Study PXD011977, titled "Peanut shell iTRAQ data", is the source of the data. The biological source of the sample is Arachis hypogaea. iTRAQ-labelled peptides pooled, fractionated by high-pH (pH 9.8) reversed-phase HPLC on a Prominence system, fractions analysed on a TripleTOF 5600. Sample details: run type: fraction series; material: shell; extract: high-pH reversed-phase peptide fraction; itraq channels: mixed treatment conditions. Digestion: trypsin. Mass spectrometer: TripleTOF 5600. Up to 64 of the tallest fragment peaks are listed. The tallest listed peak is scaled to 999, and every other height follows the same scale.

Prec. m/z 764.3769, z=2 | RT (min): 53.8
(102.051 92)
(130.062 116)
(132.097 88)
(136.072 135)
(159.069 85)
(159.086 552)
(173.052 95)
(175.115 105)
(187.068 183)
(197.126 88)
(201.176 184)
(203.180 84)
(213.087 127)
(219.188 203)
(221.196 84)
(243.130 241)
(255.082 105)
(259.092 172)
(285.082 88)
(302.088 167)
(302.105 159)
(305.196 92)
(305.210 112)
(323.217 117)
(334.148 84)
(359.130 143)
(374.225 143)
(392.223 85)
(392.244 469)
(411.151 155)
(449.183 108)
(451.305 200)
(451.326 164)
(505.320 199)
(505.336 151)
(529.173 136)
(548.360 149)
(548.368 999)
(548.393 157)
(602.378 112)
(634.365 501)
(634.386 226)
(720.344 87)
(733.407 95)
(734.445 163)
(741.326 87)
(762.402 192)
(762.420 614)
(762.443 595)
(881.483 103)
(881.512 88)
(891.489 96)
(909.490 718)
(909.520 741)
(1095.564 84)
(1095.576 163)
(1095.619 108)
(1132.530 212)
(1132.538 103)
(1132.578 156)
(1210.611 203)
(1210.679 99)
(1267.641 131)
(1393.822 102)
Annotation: b5 909.490; b4 762.420; b3 634.365; b1 392.244; y2-H2O 243.130; b7 1210.611; b6 1095.576; b2 505.336; b8 1267.641; cleaved tag 305.210; int. FWD 449.183; b5-H2O 891.489
Best hit: (+304.21)-SLEQFWDGEI, probability 99%
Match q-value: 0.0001 | Organism: Arachis hypogaea | Precursor neutral mass: 1526.739 Da | Residues whose order the peaks leave open: E9-I10